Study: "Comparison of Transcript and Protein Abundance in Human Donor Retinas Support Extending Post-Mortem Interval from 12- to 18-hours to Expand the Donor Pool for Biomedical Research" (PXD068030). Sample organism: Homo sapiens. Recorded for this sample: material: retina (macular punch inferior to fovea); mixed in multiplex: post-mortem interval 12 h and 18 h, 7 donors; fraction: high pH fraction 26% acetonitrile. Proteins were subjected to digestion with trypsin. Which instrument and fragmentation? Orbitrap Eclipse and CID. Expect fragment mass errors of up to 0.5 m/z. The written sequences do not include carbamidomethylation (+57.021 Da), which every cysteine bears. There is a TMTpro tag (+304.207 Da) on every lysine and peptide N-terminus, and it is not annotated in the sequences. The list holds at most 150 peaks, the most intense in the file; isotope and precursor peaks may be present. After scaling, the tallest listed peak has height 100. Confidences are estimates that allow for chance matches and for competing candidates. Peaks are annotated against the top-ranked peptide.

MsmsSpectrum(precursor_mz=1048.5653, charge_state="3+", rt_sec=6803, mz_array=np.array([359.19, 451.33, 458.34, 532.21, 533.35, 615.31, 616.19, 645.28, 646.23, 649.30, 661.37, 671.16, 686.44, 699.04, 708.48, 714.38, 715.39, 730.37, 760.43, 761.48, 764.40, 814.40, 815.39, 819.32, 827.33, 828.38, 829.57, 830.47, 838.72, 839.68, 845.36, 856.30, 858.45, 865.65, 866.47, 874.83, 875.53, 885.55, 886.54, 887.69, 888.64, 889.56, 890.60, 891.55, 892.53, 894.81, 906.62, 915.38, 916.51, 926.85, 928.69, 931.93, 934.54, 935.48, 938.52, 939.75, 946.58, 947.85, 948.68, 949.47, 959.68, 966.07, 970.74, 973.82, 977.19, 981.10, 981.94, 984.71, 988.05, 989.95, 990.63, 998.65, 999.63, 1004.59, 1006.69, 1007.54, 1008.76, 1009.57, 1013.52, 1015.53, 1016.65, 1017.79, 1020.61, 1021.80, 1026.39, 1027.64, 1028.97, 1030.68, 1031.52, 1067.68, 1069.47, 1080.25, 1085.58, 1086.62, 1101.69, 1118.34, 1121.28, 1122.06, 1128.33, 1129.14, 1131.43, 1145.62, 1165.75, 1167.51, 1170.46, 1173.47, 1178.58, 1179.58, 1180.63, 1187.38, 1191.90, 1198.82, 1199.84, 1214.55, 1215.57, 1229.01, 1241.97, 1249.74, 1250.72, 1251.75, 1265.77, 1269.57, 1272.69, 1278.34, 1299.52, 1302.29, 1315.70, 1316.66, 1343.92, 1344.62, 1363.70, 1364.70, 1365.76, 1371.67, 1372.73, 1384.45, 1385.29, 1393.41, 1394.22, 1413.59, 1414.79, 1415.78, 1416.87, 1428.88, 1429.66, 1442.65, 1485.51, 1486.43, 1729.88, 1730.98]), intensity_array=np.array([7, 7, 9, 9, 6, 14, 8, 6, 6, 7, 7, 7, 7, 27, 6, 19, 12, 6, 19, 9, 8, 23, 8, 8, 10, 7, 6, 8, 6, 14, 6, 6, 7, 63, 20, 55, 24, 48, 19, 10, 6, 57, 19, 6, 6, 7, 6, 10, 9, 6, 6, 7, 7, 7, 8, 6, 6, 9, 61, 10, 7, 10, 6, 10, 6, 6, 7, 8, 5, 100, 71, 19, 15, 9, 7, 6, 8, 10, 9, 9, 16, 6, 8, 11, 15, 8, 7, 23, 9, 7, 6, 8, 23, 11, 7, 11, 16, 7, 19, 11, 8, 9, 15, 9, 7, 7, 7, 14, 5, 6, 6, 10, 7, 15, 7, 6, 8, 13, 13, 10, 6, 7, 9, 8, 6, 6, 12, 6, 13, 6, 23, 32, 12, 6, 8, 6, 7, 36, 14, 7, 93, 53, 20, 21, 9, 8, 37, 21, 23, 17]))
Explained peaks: y(3) at 359.19, y(4) at 458.34, y(6) at 686.44, y(7) at 814.40, y(8) at 885.55, y(9) at 998.65, y(10) at 1085.58, y(11) at 1198.82, y(16) at 1729.88, y(16)++ at 865.65, y(17)++ at 915.38, y(21)++ at 1128.33, b(4) at 661.37, b(5) at 760.43, b(6) at 889.56, b(8) at 1101.69, b(9) at 1214.55, b(10) at 1315.70, b(11) at 1414.79, b(16)++ at 973.82, b(20)++ at 1165.75, b(23)++ at 1343.92, b(24)++ at 1393.41, b(25)++ at 1428.88, b(26)++ at 1485.51, y(10)-H2O at 1067.68, b(19)-H2O++ at 1121.28, b(5) M+1 at 761.48, y(7) M+1 at 815.39, y(8) M+1 at 886.54, b(6) M+1 at 890.60, y(9) M+1 at 999.63, y(10) M+1 at 1086.62, y(11) M+1 at 1199.84, b(9) M+1 at 1215.57, b(10) M+1 at 1316.66, b(11) M+1 at 1415.78, y(16) M+1 at 1730.98
Proposed sequence: DLAGVEPDITVPM(+15.99)SEALSIAQDIVALR
Probability: 55%
Close rivals: DLAGVEPDITVP(+15.99)MSEALSIAQDIVALR (40%)
Protein: Retinol-binding protein 3 (RBP3, P10745)